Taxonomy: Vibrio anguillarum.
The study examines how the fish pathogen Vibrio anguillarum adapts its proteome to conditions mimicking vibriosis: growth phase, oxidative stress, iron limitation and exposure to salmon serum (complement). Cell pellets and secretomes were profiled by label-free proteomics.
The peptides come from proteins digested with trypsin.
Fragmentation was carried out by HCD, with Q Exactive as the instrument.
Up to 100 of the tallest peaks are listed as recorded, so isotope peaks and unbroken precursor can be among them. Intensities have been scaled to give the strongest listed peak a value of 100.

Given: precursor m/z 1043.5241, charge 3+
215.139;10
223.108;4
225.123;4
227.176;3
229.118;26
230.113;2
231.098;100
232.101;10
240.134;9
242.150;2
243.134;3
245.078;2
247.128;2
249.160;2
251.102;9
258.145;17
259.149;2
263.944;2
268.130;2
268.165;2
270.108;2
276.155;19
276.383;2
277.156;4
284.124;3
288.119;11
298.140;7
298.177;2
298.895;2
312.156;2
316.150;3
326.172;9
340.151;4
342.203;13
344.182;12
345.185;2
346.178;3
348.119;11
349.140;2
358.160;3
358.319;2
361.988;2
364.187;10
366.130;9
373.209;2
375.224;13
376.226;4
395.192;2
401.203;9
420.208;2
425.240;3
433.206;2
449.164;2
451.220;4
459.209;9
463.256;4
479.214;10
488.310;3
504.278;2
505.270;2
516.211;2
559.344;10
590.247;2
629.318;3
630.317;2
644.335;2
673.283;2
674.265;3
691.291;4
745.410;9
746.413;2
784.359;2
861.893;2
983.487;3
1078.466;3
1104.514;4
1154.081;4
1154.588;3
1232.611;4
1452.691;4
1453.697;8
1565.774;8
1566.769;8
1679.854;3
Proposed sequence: TELDSYLVEITADILGYKDEDGEALVEK (0.99)
Chemical formula: C138H218N30O52
Error: +5.4 ppm
Bond coverage: 14 of 27
Source protein: 6-phosphogluconate dehydrogenase, decarboxylating (gnd, A0AAW4ALD8)
Residues: 225-252
Neutral mass: 3127.550 Da
What each peak is:
b2	231.098
internal-LD	229.118
y2	276.155
y2-H2O	258.145
y3	375.224
internal-LVE	342.203
b3	344.182
internal-DSY-H2O	348.119
internal-TAD	288.119
internal-IT	215.139
internal-SYL	364.187
y5	559.344
internal-LDSY	479.214
b2 iso1	232.101
internal-SY	251.102
y7	745.410
internal-DSY	366.130
internal-ITAD	401.203
b4	459.209
b3-H2O	326.172
y14 iso1	1566.769
y14	1565.774
internal-LDS-H2O	298.140
y13	1452.691
internal-SY-CO	223.108
internal-ELD-H2O	340.151
internal-YLV	376.226
internal-YL	277.156
internal-EL-H2O	225.123
b6-H2O	691.291
internal-SYLV	463.256
y11	1232.611
y10	1104.514
y21^2	1154.081
y18^2	983.487
y4	488.310
internal-EL	243.134
y21^2 iso1	1154.588
internal-SYL-H2O	346.178
internal-LDS	316.150
internal-ELD	358.160
internal-IL	227.176
internal-YLVE	505.270
y7 iso1	746.413
y2-H2O iso1	259.149
internal-TAD-H2O	270.108
internal-YL-CO	249.160
b3 iso1	345.185
y7^2	373.209
internal-DE	245.078